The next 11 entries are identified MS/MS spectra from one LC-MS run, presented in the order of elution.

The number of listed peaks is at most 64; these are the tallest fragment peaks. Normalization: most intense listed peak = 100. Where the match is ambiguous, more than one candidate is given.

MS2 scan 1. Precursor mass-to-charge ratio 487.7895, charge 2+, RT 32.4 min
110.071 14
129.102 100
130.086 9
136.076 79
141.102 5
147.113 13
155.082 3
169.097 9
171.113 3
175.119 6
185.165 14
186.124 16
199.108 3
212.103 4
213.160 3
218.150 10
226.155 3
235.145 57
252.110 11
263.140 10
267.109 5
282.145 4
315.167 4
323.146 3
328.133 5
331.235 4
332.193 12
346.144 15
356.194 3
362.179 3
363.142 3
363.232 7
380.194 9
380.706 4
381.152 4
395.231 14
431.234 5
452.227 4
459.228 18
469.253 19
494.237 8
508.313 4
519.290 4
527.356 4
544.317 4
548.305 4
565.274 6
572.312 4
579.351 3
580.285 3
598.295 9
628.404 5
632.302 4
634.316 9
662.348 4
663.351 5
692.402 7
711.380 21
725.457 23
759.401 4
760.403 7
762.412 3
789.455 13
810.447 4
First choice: GKPTM(+15.99)IIAK (90%)
What each peak is:
y1-H2O 129.102
y1-NH3 130.086
y1 147.113
b2-NH3 169.097
b2 186.124
y2 218.150
y3 331.235
y7-CH4SO++ 363.232
y7++ 395.231
y5-CH4SO 527.356
y6-CH4SO 628.404
y6 692.402
y7-CH4SO 725.457
y7 789.455
Probable co-eluting peptide: YVLEHNAK [z=2] - b2 263.140, y3 332.193, y4 469.253, y5 598.295, y6 711.380, y7 810.447

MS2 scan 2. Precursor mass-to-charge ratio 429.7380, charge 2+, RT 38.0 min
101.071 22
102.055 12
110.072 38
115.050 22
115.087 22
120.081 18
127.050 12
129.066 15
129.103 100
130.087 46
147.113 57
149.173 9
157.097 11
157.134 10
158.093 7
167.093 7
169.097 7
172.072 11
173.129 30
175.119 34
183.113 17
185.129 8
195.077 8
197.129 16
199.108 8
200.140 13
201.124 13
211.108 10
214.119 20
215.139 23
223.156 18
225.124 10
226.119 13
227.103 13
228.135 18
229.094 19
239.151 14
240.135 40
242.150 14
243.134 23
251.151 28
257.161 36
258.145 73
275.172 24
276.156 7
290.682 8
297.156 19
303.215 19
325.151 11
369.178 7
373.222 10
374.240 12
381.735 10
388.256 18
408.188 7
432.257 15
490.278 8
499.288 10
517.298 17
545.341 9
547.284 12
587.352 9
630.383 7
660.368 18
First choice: GGNLEIQK (99%)
What each peak is:
imm(Q) 101.071
imm(E) 102.055
b2 115.050
y1-H2O 129.103
y1-NH3 130.087
y1 147.113
b3 229.094
y2-H2O 257.161
y2-NH3 258.145
y2 275.172
b4-NH3 325.151
y3 388.256
y4-H2O 499.288
y4 517.298
y5 630.383

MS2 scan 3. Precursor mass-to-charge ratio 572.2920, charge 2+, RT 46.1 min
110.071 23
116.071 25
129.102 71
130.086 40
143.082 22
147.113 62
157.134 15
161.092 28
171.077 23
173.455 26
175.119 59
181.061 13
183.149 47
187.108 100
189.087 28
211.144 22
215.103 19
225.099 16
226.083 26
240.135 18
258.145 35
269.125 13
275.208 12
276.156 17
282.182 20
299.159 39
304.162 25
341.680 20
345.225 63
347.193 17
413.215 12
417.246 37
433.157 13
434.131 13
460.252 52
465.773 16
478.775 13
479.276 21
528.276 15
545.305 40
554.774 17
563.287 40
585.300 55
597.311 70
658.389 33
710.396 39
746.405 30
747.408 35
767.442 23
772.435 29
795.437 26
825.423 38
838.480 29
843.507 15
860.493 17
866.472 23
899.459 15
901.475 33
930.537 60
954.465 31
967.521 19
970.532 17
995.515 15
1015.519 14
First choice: QNENLQIER (99%)
What each peak is:
y1 175.119
b2-H2O 225.099
b2-NH3 226.083
y2 304.162
y3 417.246
y4-NH3 528.276
y4 545.305
precursor-H2O++ 563.287
y5 658.389
y6 772.435
y7 901.475
y8 1015.519
Probable co-eluting peptide: ERGLEPLAEK [z=2] - y1 147.113, y2 276.156, y3 347.193, b5 585.300, b7 795.437, b8 866.472, b9 995.515

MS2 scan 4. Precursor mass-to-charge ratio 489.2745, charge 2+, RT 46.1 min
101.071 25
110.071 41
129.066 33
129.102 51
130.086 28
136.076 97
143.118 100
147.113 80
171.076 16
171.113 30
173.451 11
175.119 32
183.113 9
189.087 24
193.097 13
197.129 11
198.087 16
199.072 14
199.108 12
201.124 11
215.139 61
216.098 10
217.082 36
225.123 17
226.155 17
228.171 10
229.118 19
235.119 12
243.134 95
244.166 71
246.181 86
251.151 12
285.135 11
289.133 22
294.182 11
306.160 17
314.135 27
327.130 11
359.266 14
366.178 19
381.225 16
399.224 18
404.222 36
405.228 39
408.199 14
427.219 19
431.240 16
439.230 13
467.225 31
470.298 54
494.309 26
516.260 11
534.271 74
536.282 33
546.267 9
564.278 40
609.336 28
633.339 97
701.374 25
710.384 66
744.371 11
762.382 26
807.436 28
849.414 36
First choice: GIPTDIHPK (99%)
What each peak is:
imm(H) 110.071
y1-H2O 129.102
y1-NH3 130.086
a2 143.118
y1 147.113
b2 171.113
y2-H2O 226.155
y2 244.166
internal-PTD 314.135
internal-DIH 366.178
y3 381.225
y7++ 404.222
internal-IPTD 427.219
internal-TDIH 467.225
y4 494.309
internal-PTDIH 564.278
y5 609.336
y6 710.384
y7 807.436
Probable co-eluting peptide: GASEVEVMR [z=2] - b2 129.066, y1 175.119, b3 216.098, y2 306.160, y3 405.228, y4 534.271, y5 633.339, y6 762.382, y7 849.414

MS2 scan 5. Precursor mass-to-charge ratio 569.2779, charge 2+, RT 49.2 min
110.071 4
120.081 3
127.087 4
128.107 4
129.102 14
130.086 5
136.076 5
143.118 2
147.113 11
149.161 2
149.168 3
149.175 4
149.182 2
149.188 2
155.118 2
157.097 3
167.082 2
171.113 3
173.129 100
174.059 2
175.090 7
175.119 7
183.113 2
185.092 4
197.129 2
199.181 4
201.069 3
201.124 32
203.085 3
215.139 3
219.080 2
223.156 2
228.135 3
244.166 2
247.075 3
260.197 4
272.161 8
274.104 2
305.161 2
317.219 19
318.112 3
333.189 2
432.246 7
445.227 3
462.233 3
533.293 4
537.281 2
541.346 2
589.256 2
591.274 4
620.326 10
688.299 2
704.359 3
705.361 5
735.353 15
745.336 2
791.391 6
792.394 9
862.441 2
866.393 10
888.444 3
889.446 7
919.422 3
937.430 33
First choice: TVAMDSTDGLK (99%)
What each peak is:
y1-H2O 129.102
y1-NH3 130.086
internal-VA-CO 143.118
y1 147.113
internal-VA 171.113
a2 173.129
internal-AM-CO 175.090
b2-H2O 183.113
b2 201.124
internal-AM 203.085
a3 244.166
y2 260.197
b3 272.161
internal-TDG 274.104
y3 317.219
internal-AMD 318.112
y4 432.246
y5 533.293
y6 620.326
b7-H2O 688.299
y7 735.353
y8 866.393
y9-H2O 919.422
y9 937.430
Probable co-eluting peptide: MDPSLEEASR [z=2] - y1 175.119, b2 247.075, y3 333.189, y4 462.233, y5 591.274, y6 704.359, y7 791.391, y8 888.444

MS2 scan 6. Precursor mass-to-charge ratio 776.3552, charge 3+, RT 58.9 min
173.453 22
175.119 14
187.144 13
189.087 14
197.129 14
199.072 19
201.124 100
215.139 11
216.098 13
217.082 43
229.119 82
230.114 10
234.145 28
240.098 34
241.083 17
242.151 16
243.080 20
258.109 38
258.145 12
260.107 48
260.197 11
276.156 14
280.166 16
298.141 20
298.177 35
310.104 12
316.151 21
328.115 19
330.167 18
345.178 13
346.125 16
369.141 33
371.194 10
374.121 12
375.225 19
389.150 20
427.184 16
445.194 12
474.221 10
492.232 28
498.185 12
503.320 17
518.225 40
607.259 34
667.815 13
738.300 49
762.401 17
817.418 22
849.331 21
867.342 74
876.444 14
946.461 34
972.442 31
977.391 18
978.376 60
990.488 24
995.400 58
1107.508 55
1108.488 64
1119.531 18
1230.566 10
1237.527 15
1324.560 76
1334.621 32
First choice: MQEQEFSLSQENNSGDKVEK (99%)
What each peak is:
b2-NH3 243.080
y2-H2O 258.145
b2 260.107
y2 276.156
y3 375.225
b3 389.150
y4 503.320
y12++ 667.815
y7 762.401
y8 876.444
y9 990.488
y10 1119.531
y11-NH3 1230.566
y12 1334.621
Probable co-eluting peptide: VESELQEMDEESK [z=2] - b2 229.119, y2 234.145, b3 316.151, b4 445.194, y4 492.232, y5 607.259, y6 738.300, y7 867.342, y8 995.400, y9 1108.488, y10 1237.527, y11 1324.560

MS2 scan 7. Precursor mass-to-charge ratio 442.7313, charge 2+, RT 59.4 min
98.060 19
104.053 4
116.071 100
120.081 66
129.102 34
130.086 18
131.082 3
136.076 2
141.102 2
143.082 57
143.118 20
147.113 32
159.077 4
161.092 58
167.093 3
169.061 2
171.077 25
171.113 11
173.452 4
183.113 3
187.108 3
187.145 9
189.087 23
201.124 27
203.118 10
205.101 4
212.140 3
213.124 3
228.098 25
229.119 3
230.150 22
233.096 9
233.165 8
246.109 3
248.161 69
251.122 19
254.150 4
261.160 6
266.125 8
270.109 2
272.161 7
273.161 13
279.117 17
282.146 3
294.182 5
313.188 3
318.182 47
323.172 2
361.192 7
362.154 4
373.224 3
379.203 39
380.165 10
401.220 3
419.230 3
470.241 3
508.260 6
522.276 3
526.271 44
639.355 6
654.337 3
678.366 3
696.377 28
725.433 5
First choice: STGIFMTK (99%)
What each peak is:
imm(M) 104.053
imm(F) 120.081
y1-H2O 129.102
y1-NH3 130.086
internal-TG-CO 131.082
internal-GI-CO 143.118
y1 147.113
internal-TG 159.077
a2 161.092
b2-H2O 171.077
internal-GI 171.113
b2 189.087
internal-MT-CO 205.101
b3-H2O 228.098
y2-H2O 230.150
internal-MT 233.096
internal-IF-CO 233.165
b3 246.109
y2 248.161
internal-FM-CO 251.122
internal-TGI-H2O 254.150
internal-IF 261.160
internal-TGI 272.161
internal-FM 279.117
internal-GIF 318.182
y3-H2O 361.192
internal-FMT-H2O 362.154
y3 379.203
internal-FMT 380.165
internal-TGIF 419.230
y4-H2O 508.260
y4 526.271
y5 639.355
y6-H2O 678.366
y6 696.377

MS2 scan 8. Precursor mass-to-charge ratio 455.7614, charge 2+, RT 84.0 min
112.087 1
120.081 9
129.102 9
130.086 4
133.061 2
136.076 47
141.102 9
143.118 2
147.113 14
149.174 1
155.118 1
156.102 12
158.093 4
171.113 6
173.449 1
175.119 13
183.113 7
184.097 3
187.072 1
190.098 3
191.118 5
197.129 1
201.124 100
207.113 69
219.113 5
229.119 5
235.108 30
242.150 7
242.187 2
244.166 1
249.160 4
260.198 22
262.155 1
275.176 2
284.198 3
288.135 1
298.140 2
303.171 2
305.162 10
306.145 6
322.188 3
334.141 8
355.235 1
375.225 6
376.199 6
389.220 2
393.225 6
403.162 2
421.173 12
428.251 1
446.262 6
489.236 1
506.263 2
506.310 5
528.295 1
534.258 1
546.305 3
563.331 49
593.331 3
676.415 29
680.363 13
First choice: AYIGLAFR (99%)
What each peak is:
imm(R-NH3) 112.087
imm(F) 120.081
imm(Y) 136.076
internal-IG-CO 143.118
y1-NH3 158.093
internal-IG 171.113
y1 175.119
internal-AF-CO 191.118
a2 207.113
internal-AF 219.113
b2 235.108
internal-GLA 242.150
internal-IGL 284.198
y2-NH3 305.162
y2 322.188
internal-IGLA 355.235
y3-NH3 376.199
internal-GLAF 389.220
y3 393.225
y4 506.310
y5-NH3 546.305
y5 563.331
y6 676.415
Probable co-eluting peptide: DISFADLK [z=2] - y1 147.113, b2 229.119, y2 260.198, y3 375.225, y4 446.262, b5 534.258, y5 593.331, y6 680.363

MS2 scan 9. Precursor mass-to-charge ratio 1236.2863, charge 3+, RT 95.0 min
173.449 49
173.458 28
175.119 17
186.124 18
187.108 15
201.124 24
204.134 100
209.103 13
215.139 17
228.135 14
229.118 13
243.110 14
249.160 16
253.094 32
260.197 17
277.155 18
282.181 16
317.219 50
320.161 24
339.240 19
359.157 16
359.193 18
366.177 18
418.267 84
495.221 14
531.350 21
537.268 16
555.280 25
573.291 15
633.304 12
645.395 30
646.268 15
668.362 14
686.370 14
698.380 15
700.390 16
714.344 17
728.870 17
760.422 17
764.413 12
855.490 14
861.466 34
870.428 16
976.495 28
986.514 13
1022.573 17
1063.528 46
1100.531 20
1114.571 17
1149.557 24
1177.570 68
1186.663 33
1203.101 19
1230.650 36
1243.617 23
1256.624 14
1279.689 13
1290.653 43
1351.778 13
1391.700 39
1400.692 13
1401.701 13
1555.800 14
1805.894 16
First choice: ISVGDTLGDKQEGVGVYLAGNNQTLNSDTDNLTIGK (99%)
What each peak is:
y2-H2O 186.124
y2-NH3 187.108
b2 201.124
y2 204.134
internal-TL 215.139
internal-LN 228.135
internal-NQ 243.110
internal-YL-CO 249.160
internal-YL 277.155
b3-H2O 282.181
y3 317.219
internal-GVY 320.161
internal-SVGD 359.157
y4 418.267
y5 531.350
b6-H2O 555.280
b6 573.291
y6 645.395
b7-H2O 668.362
b7 686.370
b15++ 728.870
y7 760.422
y8 861.466
y9 976.495
b10 986.514
y10 1063.528
b11 1114.571
y11 1177.570
b12 1243.617
y12 1290.653
y13 1391.700
b16 1555.800

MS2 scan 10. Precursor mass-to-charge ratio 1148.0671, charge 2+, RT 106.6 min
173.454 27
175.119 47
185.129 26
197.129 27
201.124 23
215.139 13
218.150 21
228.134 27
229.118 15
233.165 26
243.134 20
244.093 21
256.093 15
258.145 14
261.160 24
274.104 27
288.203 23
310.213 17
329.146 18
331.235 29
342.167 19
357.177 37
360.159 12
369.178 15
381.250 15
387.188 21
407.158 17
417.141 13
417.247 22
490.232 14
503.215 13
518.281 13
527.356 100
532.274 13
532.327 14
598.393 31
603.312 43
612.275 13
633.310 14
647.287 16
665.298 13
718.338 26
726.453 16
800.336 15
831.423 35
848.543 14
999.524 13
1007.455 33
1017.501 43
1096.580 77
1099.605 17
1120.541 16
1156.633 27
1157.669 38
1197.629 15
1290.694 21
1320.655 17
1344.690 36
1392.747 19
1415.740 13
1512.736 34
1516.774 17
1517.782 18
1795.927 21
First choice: LNEYLENVSLISATDDLEEK (90%)
What each peak is:
b2 228.134
y2-H2O 258.145
b3 357.177
y3-H2O 387.188
b4-NH3 503.215
y4 518.281
y5 633.310
y9 1007.455
y10 1120.541
y12 1320.655

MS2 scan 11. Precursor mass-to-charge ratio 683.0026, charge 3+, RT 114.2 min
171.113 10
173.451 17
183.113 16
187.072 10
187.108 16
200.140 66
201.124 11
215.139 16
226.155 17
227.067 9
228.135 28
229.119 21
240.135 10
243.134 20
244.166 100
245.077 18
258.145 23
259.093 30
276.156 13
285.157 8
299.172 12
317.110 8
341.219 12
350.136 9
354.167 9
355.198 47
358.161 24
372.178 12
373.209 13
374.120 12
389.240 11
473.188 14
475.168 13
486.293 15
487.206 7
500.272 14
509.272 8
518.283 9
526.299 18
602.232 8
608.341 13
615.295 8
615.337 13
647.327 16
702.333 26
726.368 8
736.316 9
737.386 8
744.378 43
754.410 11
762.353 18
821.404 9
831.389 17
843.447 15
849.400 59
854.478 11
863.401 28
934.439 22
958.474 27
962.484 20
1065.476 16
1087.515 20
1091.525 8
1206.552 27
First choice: NILNAVEVEMATDEEIEK (99%)
What each peak is:
a2 200.140
b2 228.135
y2-H2O 258.145
y2 276.156
internal-NAV 285.157
internal-LNA 299.172
b3 341.219
internal-EEI-H2O 354.167
internal-EVE 358.161
internal-EEI 372.178
internal-DEE 374.120
y3 389.240
internal-TDEE 475.168
internal-DEEI 487.206
y4-H2O 500.272
b5-NH3 509.272
y4 518.283
b5 526.299
b6-NH3 608.341
y5 647.327
b7-NH3 737.386
b7 754.410
y6 762.353
y7 863.401
y8 934.439
y17-NH3++ 958.474
y9 1065.476

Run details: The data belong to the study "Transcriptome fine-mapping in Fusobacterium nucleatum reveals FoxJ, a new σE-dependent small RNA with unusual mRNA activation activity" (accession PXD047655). The sample originates from Fusobacterium nucleatum subsp. nucleatum ATCC 23726. Sample details: strain: ATCC 23726; material: cells; genome: NZ_CP028109.1. The peptides result from digestion with trypsin. Acquired on Orbitrap Fusion with HCD.